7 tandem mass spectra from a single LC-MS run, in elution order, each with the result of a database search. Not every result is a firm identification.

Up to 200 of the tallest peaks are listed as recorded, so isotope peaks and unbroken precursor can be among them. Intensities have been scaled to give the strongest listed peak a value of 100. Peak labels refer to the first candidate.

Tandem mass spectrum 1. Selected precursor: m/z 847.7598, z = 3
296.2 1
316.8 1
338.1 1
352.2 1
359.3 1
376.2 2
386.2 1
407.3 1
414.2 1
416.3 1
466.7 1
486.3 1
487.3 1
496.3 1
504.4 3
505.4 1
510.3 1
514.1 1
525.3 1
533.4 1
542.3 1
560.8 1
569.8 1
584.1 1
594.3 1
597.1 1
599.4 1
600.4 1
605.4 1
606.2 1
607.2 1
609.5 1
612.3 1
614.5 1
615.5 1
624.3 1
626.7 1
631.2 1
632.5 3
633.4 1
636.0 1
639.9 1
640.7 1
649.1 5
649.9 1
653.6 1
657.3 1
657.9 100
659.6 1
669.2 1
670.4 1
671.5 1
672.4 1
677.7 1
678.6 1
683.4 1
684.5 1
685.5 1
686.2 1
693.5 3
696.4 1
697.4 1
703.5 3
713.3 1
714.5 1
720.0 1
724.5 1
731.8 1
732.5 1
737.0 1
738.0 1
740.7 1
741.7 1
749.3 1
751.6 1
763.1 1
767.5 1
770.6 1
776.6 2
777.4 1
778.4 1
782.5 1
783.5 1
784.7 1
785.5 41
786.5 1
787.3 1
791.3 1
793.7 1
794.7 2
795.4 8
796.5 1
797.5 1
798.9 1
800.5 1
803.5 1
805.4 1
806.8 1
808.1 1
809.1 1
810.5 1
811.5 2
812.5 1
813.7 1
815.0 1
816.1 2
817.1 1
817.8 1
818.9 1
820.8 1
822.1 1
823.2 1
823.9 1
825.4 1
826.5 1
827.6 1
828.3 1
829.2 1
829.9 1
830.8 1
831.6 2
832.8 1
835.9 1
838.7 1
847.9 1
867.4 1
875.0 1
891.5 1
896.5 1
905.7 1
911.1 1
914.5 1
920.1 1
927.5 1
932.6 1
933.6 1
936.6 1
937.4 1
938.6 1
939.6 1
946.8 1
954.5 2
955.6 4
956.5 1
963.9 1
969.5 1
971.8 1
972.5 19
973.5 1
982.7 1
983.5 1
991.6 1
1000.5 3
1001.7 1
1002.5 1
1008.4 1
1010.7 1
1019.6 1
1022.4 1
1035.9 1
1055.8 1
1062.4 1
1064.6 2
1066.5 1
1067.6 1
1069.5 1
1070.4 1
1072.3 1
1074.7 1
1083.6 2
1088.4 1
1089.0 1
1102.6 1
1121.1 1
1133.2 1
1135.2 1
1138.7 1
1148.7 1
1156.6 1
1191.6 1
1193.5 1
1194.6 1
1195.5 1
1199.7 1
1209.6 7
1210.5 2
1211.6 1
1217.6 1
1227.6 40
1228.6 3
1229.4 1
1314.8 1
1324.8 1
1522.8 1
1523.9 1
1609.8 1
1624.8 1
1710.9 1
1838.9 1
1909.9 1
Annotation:
504.4  y2
505.4  y2 isotope
632.5  y3
633.4  y3 isotope
657.9  y10 2+
693.5  y11 2+
703.5  y4
776.6  y13-H2O 2+
785.5  y13 2+
954.5  b9-H2O
972.5  b9
973.5  b9 isotope
1000.5  y17 2+
1064.6  y18 2+
1209.6  b12-H2O
1210.5  b12-H2O isotope
1227.6  b12
1228.6  b12 isotope
Call: ATQLQGDEEPSAPPTSTQAQQK[+229.1629]
Conf.: 99%
Could also be: none found

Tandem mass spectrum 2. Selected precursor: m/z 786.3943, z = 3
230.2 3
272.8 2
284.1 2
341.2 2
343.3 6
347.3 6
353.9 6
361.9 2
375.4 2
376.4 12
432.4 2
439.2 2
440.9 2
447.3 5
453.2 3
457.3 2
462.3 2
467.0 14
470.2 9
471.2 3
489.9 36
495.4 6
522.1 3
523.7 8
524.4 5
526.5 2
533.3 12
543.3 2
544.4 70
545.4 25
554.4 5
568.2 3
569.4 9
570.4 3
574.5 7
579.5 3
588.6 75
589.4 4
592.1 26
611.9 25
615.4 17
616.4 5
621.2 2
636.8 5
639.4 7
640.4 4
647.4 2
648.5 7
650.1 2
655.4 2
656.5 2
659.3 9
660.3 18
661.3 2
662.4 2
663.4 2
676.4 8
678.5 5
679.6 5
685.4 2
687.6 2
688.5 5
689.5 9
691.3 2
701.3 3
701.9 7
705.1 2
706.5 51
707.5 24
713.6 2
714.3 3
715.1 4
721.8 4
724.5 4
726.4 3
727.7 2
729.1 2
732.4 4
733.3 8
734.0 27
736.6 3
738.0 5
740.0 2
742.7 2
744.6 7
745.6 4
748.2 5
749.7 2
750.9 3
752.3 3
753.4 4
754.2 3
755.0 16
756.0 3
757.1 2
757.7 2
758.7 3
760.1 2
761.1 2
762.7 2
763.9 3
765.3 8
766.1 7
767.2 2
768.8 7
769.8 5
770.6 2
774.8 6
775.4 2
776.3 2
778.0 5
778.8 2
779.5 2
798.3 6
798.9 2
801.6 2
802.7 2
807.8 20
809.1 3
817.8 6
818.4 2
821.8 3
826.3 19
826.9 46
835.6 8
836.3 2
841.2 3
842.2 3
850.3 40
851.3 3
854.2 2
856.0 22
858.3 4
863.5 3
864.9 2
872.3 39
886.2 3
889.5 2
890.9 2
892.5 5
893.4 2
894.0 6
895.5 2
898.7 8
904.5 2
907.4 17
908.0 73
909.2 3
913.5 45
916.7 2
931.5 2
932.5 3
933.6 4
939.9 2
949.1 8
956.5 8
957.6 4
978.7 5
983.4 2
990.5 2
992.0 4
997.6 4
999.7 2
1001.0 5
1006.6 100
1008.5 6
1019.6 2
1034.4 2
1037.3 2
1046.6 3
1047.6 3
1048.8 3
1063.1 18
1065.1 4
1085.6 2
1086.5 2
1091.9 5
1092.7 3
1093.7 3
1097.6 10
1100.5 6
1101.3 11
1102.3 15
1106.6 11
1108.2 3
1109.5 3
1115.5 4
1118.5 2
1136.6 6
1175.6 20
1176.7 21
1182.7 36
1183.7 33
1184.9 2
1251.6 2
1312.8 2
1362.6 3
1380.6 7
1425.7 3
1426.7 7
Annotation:
343.3  b1
376.4  y1
447.3  y2
467.0  b6 2+
544.4  y3
545.4  y3 isotope
569.4  b3
570.4  b3 isotope
588.6  b9 2+
592.1  y9 2+
615.4  y4
616.4  y4 isotope
706.5  b4
707.5  b4 isotope
744.6  y5
745.6  y5 isotope
807.8  b13 2+
826.3  y14 2+
872.3  b14 2+
907.4  b15 2+
932.5  b6
956.5  y7
957.6  y7 isotope
1046.6  b8
1085.6  y8
1175.6  b9
1182.7  y9
1183.7  y9 isotope
1425.7  y12
Call: [+229.1629]-LPEHPEGGEPED[-18.0106]DEAPAK[+229.1629]
Conf.: 40%
Could also be: [+229.1629]-LPEHPEGGEPEDD[-18.0106]EAPAK[+229.1629], 40%; [+229.1629]-LPEHPEGGEPE[-18.0106]DDEAPAK[+229.1629], 10%

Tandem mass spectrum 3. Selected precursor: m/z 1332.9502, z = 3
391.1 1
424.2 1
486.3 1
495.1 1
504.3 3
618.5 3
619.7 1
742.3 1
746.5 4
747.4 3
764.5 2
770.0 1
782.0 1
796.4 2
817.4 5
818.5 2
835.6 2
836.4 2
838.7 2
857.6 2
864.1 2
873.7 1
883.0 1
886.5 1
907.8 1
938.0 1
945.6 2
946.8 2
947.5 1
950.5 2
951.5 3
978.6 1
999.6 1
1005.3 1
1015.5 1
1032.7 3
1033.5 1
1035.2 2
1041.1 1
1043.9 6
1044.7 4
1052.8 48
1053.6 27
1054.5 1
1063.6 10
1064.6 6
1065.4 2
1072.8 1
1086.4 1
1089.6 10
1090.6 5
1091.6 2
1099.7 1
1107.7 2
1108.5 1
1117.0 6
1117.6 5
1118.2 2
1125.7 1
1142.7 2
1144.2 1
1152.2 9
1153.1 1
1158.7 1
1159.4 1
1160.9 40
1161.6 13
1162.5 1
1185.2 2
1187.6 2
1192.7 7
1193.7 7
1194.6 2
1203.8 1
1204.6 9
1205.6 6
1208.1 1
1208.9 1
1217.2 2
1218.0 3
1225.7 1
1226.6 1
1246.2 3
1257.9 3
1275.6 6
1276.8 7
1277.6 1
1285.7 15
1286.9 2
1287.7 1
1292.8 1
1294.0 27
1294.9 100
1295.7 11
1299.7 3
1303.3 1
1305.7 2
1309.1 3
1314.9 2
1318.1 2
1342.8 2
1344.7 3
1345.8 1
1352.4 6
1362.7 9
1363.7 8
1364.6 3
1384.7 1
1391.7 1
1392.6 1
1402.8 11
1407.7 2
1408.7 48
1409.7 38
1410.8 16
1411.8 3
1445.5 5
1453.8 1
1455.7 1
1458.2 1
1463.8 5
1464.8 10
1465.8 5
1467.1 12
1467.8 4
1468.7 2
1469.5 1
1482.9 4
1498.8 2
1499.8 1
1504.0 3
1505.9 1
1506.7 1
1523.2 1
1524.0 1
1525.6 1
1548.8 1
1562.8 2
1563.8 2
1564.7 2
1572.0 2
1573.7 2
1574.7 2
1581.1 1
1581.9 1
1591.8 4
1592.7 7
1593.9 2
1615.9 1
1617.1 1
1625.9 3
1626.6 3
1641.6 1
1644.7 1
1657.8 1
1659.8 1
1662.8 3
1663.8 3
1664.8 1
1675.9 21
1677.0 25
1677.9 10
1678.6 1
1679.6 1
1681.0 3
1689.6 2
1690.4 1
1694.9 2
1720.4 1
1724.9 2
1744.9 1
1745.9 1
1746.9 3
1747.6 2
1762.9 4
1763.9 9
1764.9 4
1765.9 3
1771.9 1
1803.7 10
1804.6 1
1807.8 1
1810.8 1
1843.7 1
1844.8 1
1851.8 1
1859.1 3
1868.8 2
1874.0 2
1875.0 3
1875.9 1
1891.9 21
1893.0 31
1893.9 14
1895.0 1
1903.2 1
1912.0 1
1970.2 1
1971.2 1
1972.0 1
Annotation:
504.3  y4
618.5  y5
764.5  b5
835.6  b6
836.4  b6 isotope
945.6  y8
1032.7  y9
1033.5  y9 isotope
1052.8  b18 2+ or y21 2+
1063.6  b8
1064.6  b8 isotope
1089.6  y10
1090.6  y10 isotope
1117.6  y22 2+
1152.2  y23-H2O 2+
1160.9  y23 2+
1192.7  b9
1193.7  b22-H2O 2+
1204.6  y11
1205.6  y11 isotope
1246.2  y25 2+
1275.6  y12
1285.7  y26-H2O 2+
1294.9  y26 2+
1344.7  y13-H2O
1345.8  y13-H2O isotope
1362.7  y13
1363.7  y13 isotope
1402.8  y28 2+
1408.7  b11
1409.7  b11 isotope
1463.8  y14
1467.1  y29 2+
1482.9  b28 2+
1574.7  y15-H2O
1592.7  y15
1593.9  y15 isotope
1625.9  b31 2+
1675.9  b14
1677.0  b14 isotope
1762.9  b15
1803.7  b34 2+
1891.9  b16
1893.0  y19
1893.9  y19 isotope
Call: [+229.1629]-M[+15.9949]ATSQADIETDPGISEPDGATAQ[+0.9840]TSADGSQAQNLESR selected as M+1
Conf.: 75%
Could also be: [+229.1629]-M[+15.9949]ATSQADIETDPGISEPDGATAQTSADGSQAQNLESR selected as M+2, 10%

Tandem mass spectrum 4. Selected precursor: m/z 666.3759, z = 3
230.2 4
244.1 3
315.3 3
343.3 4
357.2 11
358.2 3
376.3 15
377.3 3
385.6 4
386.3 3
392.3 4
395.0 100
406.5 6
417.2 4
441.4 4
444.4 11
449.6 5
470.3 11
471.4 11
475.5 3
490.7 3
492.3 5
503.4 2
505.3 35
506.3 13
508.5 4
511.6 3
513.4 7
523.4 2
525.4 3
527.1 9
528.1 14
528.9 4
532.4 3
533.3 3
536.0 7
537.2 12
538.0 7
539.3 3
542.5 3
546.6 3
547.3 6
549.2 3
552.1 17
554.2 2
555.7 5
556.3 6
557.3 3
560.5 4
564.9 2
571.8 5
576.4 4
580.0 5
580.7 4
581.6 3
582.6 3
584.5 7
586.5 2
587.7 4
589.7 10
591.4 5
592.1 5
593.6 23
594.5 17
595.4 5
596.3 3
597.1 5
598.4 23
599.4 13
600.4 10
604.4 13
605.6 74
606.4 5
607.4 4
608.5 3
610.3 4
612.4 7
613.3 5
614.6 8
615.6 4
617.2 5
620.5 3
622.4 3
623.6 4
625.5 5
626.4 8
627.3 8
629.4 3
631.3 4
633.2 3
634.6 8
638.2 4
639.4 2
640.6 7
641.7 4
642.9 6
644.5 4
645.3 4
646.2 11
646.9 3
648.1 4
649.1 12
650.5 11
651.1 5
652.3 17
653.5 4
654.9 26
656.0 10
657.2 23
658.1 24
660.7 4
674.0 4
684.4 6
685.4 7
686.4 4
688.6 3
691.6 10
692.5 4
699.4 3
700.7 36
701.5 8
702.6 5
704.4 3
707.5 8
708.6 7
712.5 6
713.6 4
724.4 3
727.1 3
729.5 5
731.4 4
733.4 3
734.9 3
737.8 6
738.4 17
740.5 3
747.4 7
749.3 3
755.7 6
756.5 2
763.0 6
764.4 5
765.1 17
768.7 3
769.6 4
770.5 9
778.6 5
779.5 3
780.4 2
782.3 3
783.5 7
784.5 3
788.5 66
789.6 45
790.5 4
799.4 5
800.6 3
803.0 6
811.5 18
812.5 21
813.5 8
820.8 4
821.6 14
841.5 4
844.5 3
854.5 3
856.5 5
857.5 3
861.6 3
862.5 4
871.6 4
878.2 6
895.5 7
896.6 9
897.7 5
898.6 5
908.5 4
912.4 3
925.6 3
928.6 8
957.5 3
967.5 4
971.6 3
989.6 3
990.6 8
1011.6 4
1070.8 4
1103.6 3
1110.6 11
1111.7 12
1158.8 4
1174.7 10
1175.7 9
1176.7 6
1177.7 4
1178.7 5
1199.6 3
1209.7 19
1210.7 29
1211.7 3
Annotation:
244.1  b2
357.2  b3
358.2  b3 isotope
376.3  y1
377.3  y1 isotope
395.0  y5 2+
444.4  y6 2+
470.3  b4
505.3  y2
506.3  y2 isotope
552.1  y8 2+
598.4  b5
604.4  y3
605.6  b11 2+
657.2  y10 2+
685.4  b6
691.6  y4 or y11-H2O 2+
700.7  y11 2+
770.5  y5-H2O
788.5  y5
811.5  b15 2+
895.5  b8
1110.6  b10
1209.7  b11
Call: NEIIQSPISQVPSVEK[+229.1629]
Conf.: 99%
Could also be: none found

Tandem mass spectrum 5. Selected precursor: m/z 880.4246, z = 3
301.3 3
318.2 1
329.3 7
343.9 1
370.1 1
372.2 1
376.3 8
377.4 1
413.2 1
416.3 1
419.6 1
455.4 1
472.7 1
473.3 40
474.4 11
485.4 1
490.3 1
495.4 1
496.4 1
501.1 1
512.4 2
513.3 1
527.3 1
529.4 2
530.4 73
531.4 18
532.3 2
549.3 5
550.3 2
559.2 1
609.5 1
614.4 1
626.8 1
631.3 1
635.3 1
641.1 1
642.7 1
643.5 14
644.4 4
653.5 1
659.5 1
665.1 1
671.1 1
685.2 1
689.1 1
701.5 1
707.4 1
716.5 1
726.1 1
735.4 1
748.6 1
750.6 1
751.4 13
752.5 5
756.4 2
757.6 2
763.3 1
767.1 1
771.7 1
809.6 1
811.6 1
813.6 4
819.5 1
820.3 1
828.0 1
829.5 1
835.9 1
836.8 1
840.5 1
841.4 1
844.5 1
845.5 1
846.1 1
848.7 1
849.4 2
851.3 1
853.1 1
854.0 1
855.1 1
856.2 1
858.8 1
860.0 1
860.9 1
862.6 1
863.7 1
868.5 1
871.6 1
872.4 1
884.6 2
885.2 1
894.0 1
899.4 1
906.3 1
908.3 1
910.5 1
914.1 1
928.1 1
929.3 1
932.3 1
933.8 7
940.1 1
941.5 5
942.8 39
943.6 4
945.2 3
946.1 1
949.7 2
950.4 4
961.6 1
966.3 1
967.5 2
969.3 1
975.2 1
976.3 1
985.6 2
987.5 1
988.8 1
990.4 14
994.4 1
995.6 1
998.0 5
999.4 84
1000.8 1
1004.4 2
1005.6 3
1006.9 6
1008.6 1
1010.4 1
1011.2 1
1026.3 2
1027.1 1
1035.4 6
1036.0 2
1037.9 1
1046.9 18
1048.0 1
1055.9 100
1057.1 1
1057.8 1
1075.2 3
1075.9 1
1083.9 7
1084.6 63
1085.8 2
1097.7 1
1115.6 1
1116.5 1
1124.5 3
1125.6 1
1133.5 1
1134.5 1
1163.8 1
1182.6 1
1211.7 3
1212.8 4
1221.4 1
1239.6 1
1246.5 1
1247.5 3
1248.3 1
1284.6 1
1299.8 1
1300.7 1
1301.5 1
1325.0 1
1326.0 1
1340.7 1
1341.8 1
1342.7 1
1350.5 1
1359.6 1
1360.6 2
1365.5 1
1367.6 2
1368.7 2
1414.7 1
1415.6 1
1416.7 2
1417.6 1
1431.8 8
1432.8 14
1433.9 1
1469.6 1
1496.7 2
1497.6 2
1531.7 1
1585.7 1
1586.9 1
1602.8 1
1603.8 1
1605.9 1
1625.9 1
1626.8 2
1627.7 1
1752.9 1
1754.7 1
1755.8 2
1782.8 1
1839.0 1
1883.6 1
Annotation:
301.3  a1
329.3  b1
376.3  y1
377.4  y1 isotope
473.3  y2
474.4  y2 isotope
512.4  y3-H2O
513.3  y3-H2O isotope
530.4  y3
531.4  y3 isotope
643.5  y4
644.4  y4 isotope
751.4  b5
752.5  b5 isotope
813.6  b13 2+
942.8  b15 2+
945.2  y15 2+
990.4  b16-H2O 2+ or b16-NH3 2+
999.4  b16 2+
1046.9  b17-H2O 2+ or b17-NH3 2+
1055.9  b17 2+
1075.2  b18-H2O 2+
1124.5  b8
1125.6  b8 isotope
Call: [+229.1629]-VSS[+79.9663]PAPM[+15.9949]EGGEEEEELLGPK[+229.1629]
Conf.: 80%
Could also be: [+229.1629]-VS[+79.9663]SPAPM[+15.9949]EGGEEEEELLGPK[+229.1629], 20%

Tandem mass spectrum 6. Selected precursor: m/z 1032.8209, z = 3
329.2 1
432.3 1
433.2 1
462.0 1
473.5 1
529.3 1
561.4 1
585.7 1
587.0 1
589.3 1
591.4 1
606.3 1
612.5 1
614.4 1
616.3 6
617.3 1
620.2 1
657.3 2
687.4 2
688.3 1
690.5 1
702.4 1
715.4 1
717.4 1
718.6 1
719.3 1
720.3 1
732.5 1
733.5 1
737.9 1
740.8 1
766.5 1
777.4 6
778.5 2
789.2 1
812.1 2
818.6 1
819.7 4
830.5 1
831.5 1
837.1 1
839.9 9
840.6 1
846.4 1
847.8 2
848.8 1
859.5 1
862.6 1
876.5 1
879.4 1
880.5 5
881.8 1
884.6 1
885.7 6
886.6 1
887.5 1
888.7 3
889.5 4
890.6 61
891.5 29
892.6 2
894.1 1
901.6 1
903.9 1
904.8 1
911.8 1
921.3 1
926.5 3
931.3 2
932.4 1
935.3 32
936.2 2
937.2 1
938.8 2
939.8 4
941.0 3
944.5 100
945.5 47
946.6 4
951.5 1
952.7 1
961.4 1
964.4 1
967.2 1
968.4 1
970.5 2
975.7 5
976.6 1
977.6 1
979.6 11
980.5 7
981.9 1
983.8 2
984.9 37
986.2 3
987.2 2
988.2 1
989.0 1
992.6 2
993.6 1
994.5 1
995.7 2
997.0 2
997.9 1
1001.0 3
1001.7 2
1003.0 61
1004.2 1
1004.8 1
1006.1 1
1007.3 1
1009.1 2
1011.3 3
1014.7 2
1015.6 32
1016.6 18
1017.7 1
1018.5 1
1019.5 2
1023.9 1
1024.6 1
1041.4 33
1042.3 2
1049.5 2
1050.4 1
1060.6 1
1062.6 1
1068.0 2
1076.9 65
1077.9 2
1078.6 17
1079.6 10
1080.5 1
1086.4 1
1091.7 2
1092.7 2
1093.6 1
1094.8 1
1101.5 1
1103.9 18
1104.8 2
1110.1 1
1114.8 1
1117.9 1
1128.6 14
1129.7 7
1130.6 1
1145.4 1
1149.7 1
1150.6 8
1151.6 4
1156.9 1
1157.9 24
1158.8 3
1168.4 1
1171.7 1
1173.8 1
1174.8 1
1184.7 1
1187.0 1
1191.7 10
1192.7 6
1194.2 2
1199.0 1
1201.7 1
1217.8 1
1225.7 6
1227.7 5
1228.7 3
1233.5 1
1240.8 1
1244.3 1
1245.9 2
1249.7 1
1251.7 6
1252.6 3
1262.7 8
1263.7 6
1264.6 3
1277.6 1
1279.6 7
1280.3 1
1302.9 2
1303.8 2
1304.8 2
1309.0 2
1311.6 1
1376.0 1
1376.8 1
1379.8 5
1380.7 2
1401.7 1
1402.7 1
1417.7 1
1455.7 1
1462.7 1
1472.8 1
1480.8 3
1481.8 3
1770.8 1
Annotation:
616.3  y5
617.3  y5 isotope
687.4  y6
688.3  y6 isotope
777.4  b4
778.5  b4 isotope
812.1  b12-H2O 2+
890.6  b5
891.5  b5 isotope
935.3  b14 2+
944.5  y8
945.5  y8 isotope
975.7  b15-H2O 2+
984.9  b15 2+
1015.6  y9
1016.6  y9 isotope
1041.4  b16 2+
1076.9  b17 2+
1103.9  y20 2+
1128.6  y10
1129.7  y10 isotope
1150.6  b7
1151.6  b7 isotope
1227.7  y11
1228.7  y11 isotope
1251.7  b8
1252.6  b8 isotope
1379.8  b10
1380.7  b10 isotope
1480.8  b11
1481.8  b11 isotope
Call: [+229.1629]-C[+57.0215]NC[+57.0215]LLPYTGATC[+57.0215]EVVLAPC[+57.0215]APSPC[+57.0215]R selected as M+1
Conf.: 95%
Could also be: none found

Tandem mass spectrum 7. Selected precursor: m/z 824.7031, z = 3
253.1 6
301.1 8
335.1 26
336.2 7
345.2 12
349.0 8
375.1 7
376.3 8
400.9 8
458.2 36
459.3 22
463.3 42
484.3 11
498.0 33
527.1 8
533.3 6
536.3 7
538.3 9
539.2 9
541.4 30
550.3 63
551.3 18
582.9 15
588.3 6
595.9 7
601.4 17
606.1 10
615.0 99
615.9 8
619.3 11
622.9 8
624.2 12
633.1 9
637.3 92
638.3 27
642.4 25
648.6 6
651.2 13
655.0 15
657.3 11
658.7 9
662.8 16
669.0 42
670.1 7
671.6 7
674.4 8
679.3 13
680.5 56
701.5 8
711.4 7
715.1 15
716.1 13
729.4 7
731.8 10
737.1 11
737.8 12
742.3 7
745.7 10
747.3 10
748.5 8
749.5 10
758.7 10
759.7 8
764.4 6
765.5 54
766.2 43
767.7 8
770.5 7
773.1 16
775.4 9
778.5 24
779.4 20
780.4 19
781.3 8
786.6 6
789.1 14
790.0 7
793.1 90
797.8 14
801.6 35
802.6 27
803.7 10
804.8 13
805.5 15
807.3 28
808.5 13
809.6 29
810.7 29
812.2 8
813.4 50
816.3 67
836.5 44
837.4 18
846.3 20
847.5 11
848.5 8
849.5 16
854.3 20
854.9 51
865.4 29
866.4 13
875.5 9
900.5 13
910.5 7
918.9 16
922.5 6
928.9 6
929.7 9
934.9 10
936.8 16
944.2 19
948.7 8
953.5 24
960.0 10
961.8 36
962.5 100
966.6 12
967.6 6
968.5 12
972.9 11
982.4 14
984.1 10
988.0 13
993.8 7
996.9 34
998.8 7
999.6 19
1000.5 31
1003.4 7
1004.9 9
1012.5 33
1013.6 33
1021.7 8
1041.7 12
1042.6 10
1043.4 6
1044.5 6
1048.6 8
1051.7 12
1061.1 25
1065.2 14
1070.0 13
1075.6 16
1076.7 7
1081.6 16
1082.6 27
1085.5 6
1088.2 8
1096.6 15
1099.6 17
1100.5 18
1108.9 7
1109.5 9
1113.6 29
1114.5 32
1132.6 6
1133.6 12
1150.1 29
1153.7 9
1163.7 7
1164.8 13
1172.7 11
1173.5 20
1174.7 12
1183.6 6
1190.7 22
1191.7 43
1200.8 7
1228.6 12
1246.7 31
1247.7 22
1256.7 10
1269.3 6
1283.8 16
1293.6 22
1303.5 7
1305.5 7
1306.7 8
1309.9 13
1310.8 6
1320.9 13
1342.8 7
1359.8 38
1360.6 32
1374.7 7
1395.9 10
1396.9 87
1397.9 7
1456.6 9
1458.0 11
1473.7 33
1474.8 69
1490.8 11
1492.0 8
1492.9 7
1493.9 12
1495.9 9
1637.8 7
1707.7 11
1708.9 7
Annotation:
335.1  y2
345.2  b1
463.3  y3
550.3  y4
551.3  y4 isotope
615.0  b9-H2O 2+
637.3  y5
638.3  y5 isotope
680.5  b10 2+
765.5  y6
836.5  y7
837.4  y7 isotope
865.4  b6
866.4  b6 isotope
982.4  y8-NH3
999.6  y8
1012.5  b7
1082.6  b8-NH3
1099.6  b8
1113.6  y9
1228.6  b9-H2O
1246.7  b9
1247.7  b9 isotope
1359.8  b10
1360.6  b10 isotope
1473.7  b11
Call: [+229.1629]-N[+0.9840]GMNMSFSFLNYAQSSQC[+57.0215]R
Conf.: 95%
Could also be: none found

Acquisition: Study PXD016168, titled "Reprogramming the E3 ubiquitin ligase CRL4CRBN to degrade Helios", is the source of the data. Sample species: Homo sapiens. Recorded for this sample: run type: fraction series; strain: Jurkat; material: cells; health: T-cell acute lymphoblastic leukemia cell line; time: 4 hours; tmt channels: vehicle (DMSO) x3, ALV1 1 µM, ALV2 1 µM; fraction: 11. Peptides were generated by digestion with trypsin. Instrument used: Orbitrap Fusion Lumos. Fragmentation used: CID. MS2 resolution: low (0.5 m/z tolerance).